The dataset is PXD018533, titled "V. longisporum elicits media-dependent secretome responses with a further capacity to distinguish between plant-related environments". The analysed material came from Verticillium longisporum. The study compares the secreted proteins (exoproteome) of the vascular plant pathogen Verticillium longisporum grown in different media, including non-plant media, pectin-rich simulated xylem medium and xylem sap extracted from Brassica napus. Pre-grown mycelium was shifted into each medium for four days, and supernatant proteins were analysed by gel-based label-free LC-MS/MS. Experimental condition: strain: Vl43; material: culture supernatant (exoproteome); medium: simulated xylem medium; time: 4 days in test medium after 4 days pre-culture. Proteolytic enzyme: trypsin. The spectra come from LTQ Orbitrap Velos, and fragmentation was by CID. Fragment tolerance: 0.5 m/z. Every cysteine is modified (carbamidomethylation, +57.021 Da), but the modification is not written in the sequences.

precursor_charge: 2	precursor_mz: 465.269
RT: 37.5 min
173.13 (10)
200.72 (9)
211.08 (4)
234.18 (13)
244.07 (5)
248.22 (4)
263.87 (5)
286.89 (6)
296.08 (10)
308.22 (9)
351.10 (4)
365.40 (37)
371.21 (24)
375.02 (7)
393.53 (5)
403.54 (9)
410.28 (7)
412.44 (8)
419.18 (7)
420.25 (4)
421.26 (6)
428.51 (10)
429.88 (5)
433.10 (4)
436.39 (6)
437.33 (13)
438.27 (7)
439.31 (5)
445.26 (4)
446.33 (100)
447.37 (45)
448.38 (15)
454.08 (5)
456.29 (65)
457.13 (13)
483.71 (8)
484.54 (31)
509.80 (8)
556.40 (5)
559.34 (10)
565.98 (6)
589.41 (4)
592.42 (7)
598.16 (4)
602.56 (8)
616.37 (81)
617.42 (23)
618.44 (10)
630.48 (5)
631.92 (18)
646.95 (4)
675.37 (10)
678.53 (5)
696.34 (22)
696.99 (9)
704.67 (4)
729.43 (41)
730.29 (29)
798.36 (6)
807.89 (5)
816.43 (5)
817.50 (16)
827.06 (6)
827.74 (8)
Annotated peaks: [(173.13, "a2+"), (234.18, "y2+"), (365.40, "y7++"), (371.21, "b4+"), (446.33, "y4+"), (456.29, "prec-H2O++"), (484.54, "b5+"), (559.34, "y5+"), (616.37, "y6+"), (617.42, "y6+ isotope"), (696.34, "b7+"), (729.43, "y7+"), (816.43, "y8+")]
Peptide matches:
- LSLGLPN[+0.9840]SK (very high, 99%)
Modifications: deamidation on N7
Molecular formula: C41H72N10O14
Cleavages seen: 6 of 8
Observed mass: 928.523 Da
Order taken from the database: P6-N7, S8-K9